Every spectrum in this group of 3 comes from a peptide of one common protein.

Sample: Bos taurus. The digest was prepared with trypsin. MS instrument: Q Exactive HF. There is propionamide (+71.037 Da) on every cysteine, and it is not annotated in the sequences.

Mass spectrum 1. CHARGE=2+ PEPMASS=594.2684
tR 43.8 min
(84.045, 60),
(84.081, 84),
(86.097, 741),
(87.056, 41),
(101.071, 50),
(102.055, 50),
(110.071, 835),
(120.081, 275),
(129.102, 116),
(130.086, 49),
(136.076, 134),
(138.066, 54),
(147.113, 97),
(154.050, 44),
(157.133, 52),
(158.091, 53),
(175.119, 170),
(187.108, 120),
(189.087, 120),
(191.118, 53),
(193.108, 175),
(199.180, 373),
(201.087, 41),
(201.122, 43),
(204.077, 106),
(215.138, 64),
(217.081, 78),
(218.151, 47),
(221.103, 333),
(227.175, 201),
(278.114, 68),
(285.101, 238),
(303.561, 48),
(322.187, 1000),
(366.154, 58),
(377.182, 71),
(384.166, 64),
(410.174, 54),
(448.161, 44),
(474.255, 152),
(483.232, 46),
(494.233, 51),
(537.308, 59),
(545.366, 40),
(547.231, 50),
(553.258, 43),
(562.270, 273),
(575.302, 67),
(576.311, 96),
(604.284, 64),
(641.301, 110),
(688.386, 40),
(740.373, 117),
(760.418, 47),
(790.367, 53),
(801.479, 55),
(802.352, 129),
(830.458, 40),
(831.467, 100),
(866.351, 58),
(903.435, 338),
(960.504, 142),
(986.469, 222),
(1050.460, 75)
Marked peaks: 175.119 -> y1 +R | 322.187 -> y2 +F | 494.233 -> y4 +GD | 641.301 -> y5 +F | 740.373 -> y6 +V | 903.435 -> y7 +Y | 1050.460 -> y8 +M(ox) | 285.101 -> b2 +HM(ox) | 448.161 -> b3 +Y | 547.231 -> b4 +V | 866.351 -> b7 +FGD | 158.091 -> y1-NH3 | 986.469 -> y8-CH4SO | 221.103 -> b2-CH4SO | 384.166 -> b3-CH4SO | 483.232 -> b4-CH4SO | 802.352 -> b7-CH4SO | 562.270 -> precursor-CH4SO++ | 410.174 -> internal M(ox)YV | 110.071 -> imm. H | 120.081 -> imm. F | 136.076 -> imm. Y
Potential peptides:
- HM(ox)YVFGDFR	99%
Likely also present: LLEAAITPETK, 2+, precursor 593.34. Ions: 147.113 -> y1 | 227.175 -> b2 | 474.255 -> y4 | 575.302 -> y5 | 688.386 -> y6 | 830.458 -> y8

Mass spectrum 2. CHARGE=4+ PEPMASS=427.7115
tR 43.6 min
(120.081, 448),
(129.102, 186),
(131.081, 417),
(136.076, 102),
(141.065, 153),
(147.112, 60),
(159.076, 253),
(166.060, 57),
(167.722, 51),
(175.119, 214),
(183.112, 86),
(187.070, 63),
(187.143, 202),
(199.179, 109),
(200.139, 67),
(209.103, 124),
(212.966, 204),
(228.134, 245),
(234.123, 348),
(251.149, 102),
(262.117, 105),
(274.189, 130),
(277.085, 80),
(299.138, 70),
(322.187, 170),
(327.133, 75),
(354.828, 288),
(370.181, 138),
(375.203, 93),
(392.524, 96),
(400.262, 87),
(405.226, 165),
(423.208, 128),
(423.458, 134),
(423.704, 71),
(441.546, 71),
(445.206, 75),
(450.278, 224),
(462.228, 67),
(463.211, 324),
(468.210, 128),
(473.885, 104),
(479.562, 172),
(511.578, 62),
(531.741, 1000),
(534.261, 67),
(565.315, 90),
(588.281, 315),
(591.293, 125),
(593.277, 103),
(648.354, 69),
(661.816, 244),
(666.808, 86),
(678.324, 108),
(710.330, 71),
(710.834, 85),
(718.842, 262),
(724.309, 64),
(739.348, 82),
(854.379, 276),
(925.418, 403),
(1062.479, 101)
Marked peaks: 175.119 -> y1 +R | 322.187 -> y2 +F | 450.278 -> y3 +K | 565.315 -> y4 +D | 739.348 -> y5 +C | 370.181 -> y5++ | 854.379 -> y6 +D | 925.418 -> y7 +A | 463.211 -> y7++ | 1062.479 -> y8 +H | 531.741 -> y8++ | 354.828 -> y8+++ | 588.281 -> y9++ +L | 392.524 -> y9+++ | 661.816 -> y10++ +F | 441.546 -> y10+++ | 718.842 -> y11++ +N | 479.562 -> y11+++ | 159.076 -> b2 +GT | 710.330 -> y11-NH3++ | 141.065 -> b2-H2O | 131.081 -> a2 | 423.208 -> precursor-H2O++++ | 423.458 -> precursor-NH3++++ | 187.070 -> internal AD | 200.139 -> internal IN-CO | 209.103 -> internal HA | 228.134 -> internal IN | 234.123 -> internal NF-CO | 251.149 -> internal LH | 262.117 -> internal NF | 375.203 -> internal INF | 120.081 -> imm. F | 710.834 -> y11-NH3++ isotope
Potential peptides:
- GTINFLHADCDKFR	99%

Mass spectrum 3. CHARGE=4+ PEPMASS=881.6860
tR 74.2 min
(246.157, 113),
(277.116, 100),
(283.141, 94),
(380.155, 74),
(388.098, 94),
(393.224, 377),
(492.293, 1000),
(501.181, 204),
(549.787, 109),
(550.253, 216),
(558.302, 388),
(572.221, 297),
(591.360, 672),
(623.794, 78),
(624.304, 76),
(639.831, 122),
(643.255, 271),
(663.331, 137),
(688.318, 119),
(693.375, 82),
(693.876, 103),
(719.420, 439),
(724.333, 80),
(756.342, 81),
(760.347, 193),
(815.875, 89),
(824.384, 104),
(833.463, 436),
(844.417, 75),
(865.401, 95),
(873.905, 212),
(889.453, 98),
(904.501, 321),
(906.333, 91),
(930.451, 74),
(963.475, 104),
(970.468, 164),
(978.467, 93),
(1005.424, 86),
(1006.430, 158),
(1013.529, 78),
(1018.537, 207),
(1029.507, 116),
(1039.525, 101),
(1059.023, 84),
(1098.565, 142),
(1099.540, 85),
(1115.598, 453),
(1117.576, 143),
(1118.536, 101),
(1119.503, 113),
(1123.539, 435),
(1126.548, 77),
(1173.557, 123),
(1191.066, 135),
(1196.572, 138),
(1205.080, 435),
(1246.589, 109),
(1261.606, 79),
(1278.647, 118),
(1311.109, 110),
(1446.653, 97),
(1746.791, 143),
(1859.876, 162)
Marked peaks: 246.157 -> y2 +AR | 393.224 -> y3 +F | 492.293 -> y4 +V | 591.360 -> y5 +V | 719.420 -> y6 +Q | 833.463 -> y7 +N | 904.501 -> y8 +A | 1018.537 -> y9 +N | 1115.598 -> y10 +P | 558.302 -> y10++ | 1278.647 -> y11 +Y | 639.831 -> y11++ | 889.453 -> y15++ | 1039.525 -> y18++ +SNV | 760.347 -> b6 | 970.468 -> b8 +PI | 1246.589 -> b10 +FE | 623.794 -> b10++ | 688.318 -> b11++ +E | 1446.653 -> b12 +A | 824.384 -> b14++ +SN | 1746.791 -> b15 +V | 873.905 -> b15++ | 1859.876 -> b16 +I | 930.451 -> b16++ | 663.331 -> b17+++ +K | 1059.023 -> b18++ +E | 1123.539 -> b19++ +E | 1205.080 -> b20++ +Y | 978.467 -> b25+++ | 1098.565 -> y10-NH3 | 549.787 -> y10-NH3++ | 1099.540 -> b9-H2O | 815.875 -> b14-NH3++ | 865.401 -> b15-NH3++ | 1196.572 -> b20-NH3++ | 277.116 -> internal FE | 283.141 -> internal PNA | 550.253 -> internal KEEY | 624.304 -> internal PNANQV
Potential peptides:
- FSQM(ox)LHPIFEEASNVIKEEYPNANQVVFAR	99%

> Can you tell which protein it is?
Endoplasmic reticulum resident protein 44 (ERP44, Q3T0L2).

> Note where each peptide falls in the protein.
FSQMLHPIFEEASNVIKEEYPNANQVVFAR (60-89), GTINFLHADCDKFR (292-305), HMYVFGDFR (328-336).

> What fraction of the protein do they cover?
53 of 406 amino acid residues (13%).